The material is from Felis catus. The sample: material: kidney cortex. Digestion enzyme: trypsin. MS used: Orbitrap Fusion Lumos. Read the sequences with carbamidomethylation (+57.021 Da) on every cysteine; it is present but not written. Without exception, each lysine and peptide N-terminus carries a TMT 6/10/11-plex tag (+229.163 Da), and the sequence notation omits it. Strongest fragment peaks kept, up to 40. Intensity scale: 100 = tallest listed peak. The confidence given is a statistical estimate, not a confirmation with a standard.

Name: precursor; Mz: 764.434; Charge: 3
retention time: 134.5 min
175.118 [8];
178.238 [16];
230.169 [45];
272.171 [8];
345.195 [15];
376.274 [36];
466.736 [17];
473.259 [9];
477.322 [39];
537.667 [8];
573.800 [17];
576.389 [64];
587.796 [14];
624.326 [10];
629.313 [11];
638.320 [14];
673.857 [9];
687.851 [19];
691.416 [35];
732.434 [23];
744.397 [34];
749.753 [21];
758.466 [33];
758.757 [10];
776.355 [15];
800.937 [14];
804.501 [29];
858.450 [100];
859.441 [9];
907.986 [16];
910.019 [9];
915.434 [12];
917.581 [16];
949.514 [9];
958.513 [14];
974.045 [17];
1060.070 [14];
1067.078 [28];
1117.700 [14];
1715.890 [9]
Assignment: DQTSDRLETVILDVTK (secure)
Modified residues: only the fixed ones
Formula: C93[13C]8H173N23[15N]2O34
Matched intensity: 79%
Cleavages seen: 12 of 15
Order not fixed by the main ion series: T3-D5, L7-E8
Fragment matches:
376.274 y1+
477.322 y2+
576.389 y3+
691.416 y4+
804.501 y5+
917.581 y6+
1117.700 y8+
758.466 y11++
910.019 y14++
974.045 y15++
345.195 b1+
473.259 b2+
776.355 b5+
466.736 b6++
587.796 b8++
638.320 b9++
687.851 b10++
744.397 b11++
800.937 b12++
1715.890 b13+
858.450 b13++
907.986 b14++
958.513 b15++
915.434 b6-NH3+
629.313 b9-H2O++
758.757 precursor-NH3+++
230.169 cleaved tag